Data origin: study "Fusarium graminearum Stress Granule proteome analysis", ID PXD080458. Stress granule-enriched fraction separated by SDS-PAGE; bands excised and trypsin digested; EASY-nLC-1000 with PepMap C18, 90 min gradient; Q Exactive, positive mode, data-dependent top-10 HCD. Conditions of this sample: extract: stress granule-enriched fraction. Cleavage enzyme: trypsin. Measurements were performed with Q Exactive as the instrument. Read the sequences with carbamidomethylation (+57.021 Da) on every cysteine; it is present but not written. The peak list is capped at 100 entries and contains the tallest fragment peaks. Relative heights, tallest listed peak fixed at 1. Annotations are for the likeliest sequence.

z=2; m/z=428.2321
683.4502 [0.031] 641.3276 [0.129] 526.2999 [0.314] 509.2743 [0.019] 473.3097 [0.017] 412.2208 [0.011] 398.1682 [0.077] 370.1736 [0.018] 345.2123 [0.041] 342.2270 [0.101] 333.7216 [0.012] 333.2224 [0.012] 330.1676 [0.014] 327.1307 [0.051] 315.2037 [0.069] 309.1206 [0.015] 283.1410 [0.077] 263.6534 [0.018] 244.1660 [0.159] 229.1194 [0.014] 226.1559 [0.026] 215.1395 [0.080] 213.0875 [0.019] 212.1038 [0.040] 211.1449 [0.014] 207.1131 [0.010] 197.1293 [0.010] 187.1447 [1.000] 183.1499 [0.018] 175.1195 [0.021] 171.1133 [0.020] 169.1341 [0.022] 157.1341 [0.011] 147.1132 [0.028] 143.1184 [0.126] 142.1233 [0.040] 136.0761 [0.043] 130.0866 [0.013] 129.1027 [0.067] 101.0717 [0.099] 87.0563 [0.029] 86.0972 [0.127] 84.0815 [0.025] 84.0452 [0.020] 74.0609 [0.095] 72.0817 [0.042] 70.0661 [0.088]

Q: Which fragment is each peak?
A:
- a2, 187.1447
- y5, 526.2999
- y2, 244.1660
- y6, 641.3276
- L/I immonium, 86.0972
- a1, 74.0609
- P immonium, 70.0661
- b2, 215.1395
- int(DPNA), 398.1682
- int(PNA), 283.1410
- y3, 315.2037
- y1-H2O, 129.1027
- int(DPN), 327.1307
- int(PN), 212.1038
- N immonium, 87.0563
- y1, 147.1132
- y2-H2O, 226.1559
- K-NH3 immonium, 84.0815
- y5-NH3, 509.2743
- int(DP), 213.0875
- y5 2+, 263.6534
- b3, 330.1676
- int(ID), 229.1194
- y1-NH3, 130.0866
- y4-NH3, 412.2208
- b2-H2O, 197.1293

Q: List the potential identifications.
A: TIDPNAPK
Assignment confidence: 0.99

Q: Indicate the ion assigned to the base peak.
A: You are looking at a2 at m/z 187.1447, which corresponds to the first 2 residues (TI), charge 1+, minus CO.

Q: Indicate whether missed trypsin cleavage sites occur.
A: Zero.

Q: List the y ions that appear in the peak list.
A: y1, y2, y3, y5 and y6.

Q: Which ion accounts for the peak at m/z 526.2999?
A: mz=526.2999; ion=y5; description=the last 5 residues (PNAPK), charge 1+